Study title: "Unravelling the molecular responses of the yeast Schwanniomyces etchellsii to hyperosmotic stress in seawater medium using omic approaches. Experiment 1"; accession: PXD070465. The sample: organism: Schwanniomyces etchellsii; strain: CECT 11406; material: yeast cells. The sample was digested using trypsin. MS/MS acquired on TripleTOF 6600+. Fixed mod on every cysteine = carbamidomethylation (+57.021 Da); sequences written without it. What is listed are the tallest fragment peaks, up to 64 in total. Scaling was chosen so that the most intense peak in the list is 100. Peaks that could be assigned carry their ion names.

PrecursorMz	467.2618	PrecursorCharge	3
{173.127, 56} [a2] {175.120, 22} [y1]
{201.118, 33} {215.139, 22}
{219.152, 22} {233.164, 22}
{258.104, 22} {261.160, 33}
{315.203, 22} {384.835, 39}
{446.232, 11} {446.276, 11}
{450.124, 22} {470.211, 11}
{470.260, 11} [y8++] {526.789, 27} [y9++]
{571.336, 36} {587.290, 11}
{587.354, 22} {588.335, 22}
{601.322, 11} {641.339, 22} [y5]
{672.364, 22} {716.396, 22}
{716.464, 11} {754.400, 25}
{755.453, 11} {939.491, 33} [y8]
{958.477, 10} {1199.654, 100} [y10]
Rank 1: TVFIANISHELR [fairly high]
Bond coverage: 5 of 11
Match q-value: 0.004
Precursor neutral mass: 1398.764 Da
Order taken from the database: T1-V2, A5-I7, S8-L11